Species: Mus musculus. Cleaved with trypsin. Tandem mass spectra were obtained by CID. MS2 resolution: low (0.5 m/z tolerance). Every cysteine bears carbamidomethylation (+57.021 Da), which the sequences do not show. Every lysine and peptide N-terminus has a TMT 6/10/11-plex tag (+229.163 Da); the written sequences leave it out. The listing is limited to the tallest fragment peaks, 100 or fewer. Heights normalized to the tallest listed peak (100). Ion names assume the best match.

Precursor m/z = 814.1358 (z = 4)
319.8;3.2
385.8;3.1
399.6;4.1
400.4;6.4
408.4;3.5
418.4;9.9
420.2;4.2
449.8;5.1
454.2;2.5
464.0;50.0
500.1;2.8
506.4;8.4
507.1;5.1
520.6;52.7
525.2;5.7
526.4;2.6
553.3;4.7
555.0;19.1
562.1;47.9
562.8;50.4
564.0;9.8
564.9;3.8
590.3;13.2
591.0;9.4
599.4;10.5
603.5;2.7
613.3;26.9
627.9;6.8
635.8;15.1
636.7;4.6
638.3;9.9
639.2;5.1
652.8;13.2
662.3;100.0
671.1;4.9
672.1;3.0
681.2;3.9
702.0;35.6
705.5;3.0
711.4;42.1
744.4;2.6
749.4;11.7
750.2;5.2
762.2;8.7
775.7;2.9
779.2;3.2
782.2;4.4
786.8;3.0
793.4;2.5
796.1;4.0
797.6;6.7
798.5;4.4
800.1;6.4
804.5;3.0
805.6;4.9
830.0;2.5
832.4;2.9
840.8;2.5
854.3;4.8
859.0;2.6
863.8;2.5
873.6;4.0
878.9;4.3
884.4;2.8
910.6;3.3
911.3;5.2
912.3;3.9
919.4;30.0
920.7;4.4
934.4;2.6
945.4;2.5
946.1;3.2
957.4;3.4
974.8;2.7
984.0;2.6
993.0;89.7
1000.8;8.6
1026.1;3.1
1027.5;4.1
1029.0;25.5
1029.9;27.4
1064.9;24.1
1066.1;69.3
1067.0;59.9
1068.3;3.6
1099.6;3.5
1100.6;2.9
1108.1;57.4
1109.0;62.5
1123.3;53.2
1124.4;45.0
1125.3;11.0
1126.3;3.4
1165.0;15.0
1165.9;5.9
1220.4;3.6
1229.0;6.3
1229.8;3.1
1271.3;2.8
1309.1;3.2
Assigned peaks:
662.3,b16³⁺
1066.1,b17²⁺
1108.1,y20²⁺
1123.3,y10
520.6,b7²⁺
464.0,b6²⁺
1124.4,y10+i
711.4,b17³⁺
919.4,b15²⁺
613.3,b15³⁺
1029.0,y18²⁺
1064.9,y19²⁺
555.0,b8-H2O²⁺
635.8,y11²⁺
1165.0,y21²⁺
749.4,b12²⁺
599.4,b9²⁺
638.3,b4
1000.8,y17²⁺
525.2,b3
911.3,y8
639.2,b4+i
878.9,y15²⁺
420.2,y4
681.2,y6
912.3,y8+i
526.4,b3+i
454.2,b2
Suggested sequence: SHALCQISAGSRPLEFFPDDDCTSSAR
Match confidence: firm, 99%
Mods: only the fixed ones | Formula: C134[13C]4H214N39[15N]O47S2 | Explained intensity: 51% | Cleavages seen: 15 of 26 | From protein: C-Jun-amino-terminal kinase-interacting protein 3 (Mapk8ip3, Q9ESN9) | Taxon: Mus musculus | Residues whose order the peaks leave open: S1-H2, C5-Q6, S11-R12, P13-E15, P18-D19, C22-T23, S24-R27